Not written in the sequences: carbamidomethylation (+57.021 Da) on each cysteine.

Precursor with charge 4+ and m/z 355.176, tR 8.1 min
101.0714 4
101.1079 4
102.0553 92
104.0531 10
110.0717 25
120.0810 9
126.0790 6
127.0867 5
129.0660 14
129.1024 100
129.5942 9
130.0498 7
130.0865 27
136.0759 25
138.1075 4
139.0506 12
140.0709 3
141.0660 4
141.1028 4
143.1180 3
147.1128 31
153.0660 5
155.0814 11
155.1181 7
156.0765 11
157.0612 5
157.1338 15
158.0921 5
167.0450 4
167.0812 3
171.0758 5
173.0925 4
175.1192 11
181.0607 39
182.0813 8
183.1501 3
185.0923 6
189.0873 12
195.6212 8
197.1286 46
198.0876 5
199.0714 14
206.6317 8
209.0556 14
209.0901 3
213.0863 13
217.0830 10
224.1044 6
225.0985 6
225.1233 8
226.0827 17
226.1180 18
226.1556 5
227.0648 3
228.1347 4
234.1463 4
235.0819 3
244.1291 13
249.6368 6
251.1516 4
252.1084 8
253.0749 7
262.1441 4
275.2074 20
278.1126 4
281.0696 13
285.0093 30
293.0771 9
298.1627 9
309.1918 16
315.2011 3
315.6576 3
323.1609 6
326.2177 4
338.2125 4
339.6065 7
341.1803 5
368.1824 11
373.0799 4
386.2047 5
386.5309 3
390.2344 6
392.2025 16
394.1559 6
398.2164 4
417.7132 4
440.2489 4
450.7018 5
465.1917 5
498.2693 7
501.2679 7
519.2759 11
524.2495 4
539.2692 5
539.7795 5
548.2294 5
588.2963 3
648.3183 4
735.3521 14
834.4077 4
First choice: ENPDKVSEEDKK
Chance of being right: 99%
Runners-up: none in contention
PTMs: none
Molecular formula: C58H96N16O25
Calculated mass: 1416.6733 Da
Bond coverage: 9 of 11
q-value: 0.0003
Fragment matches:
* 129.1024 = y1-H2O
* 102.0553 = a1
* 147.1128 = y1
* 130.0865 = y1-NH3
* 275.2074 = y2
* 226.0827 = b2-H2O
* 392.2025 = y10^3
* 735.3521 = y6
* 368.1824 = y6^2
* 519.2759 = y4
* 129.5942 = y2-NH3^2
* 195.6212 = y3^2
* 501.2679 = y4-H2O
* 390.2344 = y3
* 539.2692 = y9^2
* 341.1803 = PDK internal
* 101.1079 = Imm-K
* 648.3183 = y5
* 440.2489 = PDKV internal
* 138.1075 = y2^2
* 417.7132 = y7^2
* 227.0648 = b2-NH3
* 315.2011 = KVS internal
* 315.6576 = y5-H2O^2

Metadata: Enzyme: trypsin. Instrument: Q Exactive HF (fragmentation by HCD).